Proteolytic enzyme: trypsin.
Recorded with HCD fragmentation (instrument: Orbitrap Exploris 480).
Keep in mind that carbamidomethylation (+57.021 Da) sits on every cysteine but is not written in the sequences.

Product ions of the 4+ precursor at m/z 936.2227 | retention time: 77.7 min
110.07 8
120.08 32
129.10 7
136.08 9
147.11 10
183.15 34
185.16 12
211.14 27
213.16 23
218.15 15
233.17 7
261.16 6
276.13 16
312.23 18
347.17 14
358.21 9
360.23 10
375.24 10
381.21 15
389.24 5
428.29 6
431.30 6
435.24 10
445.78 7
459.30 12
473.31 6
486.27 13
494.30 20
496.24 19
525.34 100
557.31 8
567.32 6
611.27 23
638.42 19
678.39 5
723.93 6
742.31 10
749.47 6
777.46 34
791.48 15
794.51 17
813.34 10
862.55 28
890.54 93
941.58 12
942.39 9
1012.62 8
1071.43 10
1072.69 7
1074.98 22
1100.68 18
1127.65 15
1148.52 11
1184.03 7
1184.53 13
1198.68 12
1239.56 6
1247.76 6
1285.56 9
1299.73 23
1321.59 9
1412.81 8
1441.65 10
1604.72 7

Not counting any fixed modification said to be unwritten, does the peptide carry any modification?
Yes. The peptide carries the following: deamidation on N28.

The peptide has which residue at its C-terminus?
K (lysine).

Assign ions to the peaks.
147.11 -> y1, 218.15 -> y2, 381.21 -> y3, 496.24 -> y4, 611.27 -> y5, 742.31 -> y6, 813.34 -> y7, 942.39 -> y8, 1071.43 -> y9, 1285.56 -> y11, 1441.65 -> y13, 1604.72 -> y14, 1074.98 -> y18^2, 1148.52 -> y19^2, 1184.03 -> y20^2, 1321.59 -> y22^2, 567.32 -> b5, 777.46 -> b7, 389.24 -> b7^2, 890.54 -> b8, 445.78 -> b8^2, 494.30 -> b9^2, 1100.68 -> b10, 1247.76 -> b11, 723.93 -> b13^2, 129.10 -> y1-H2O, 1239.56 -> y21-NH3^2, 749.47 -> a7, 862.55 -> a8, 1072.69 -> a10, 183.15 -> int(PL-CO), 211.14 -> int(PL), 233.17 -> int(IF-CO), 261.16 -> int(IF), 276.13 -> int(FQ), 347.17 -> int(FQA), 358.21 -> int(PIF), 486.27 -> int(PIFQ), 557.31 -> int(PIFQA), 678.39 -> int(PDRVPL), 110.07 -> imm(H), 120.08 -> imm(F), 136.08 -> imm(Y), 1184.53 -> y20^2 isotope

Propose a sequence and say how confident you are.
VPDRVPLIPIFQAFPFYHYGVTLEEAMN[Deamidated]DYAK [99%]

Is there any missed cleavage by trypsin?
1 found, after R4.

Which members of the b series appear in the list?
b5, b7, b8, b9, b10, b11 and b13.

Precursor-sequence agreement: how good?
The calculated m/z equals 936.2220; accordingly, the error equals +0.7 ppm.